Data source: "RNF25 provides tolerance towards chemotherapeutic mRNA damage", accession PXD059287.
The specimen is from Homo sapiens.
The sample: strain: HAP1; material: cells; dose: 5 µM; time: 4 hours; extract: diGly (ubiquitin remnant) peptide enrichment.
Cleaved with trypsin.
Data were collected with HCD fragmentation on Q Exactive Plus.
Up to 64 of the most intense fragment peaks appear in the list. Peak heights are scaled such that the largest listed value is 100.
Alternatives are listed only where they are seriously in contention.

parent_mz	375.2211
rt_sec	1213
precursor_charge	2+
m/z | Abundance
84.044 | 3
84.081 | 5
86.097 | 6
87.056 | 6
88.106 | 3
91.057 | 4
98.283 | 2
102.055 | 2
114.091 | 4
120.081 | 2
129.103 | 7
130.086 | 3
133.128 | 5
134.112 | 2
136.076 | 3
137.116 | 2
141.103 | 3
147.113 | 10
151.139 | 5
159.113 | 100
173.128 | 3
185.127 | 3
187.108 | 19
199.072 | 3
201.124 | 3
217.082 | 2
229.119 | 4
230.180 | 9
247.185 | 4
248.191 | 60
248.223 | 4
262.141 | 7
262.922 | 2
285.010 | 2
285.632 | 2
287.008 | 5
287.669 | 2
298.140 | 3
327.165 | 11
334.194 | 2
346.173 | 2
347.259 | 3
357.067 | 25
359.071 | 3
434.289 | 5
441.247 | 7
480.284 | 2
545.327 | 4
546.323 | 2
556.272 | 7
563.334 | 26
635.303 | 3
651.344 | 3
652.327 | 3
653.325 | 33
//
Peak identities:
151.139: y1 +K(+4)
248.191: y2 +P
347.259: y3 +V
434.289: y4 +S
563.334: y5 +E
187.108: b2 +SV
133.128: y1-H2O
134.112: y1-NH3
230.180: y2-H2O
545.327: y5-H2O
298.140: b3-H2O
159.113: a2
199.072: int(ES-H2O)
201.124: int(VE-CO)
217.082: int(ES)
229.119: int(VE)
84.044: Imm-E-H2O
102.055: Imm-E
Putative peptide: SVESVPK(+4) (confident)
Modifications: a SILAC label on K7 | Intensity explained: 57% | Backbone bonds with an ion: 5 of 6 | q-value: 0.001 | From protein: Alcohol dehydrogenase class-3 (ADH5, P11766) | Position in protein: 324-330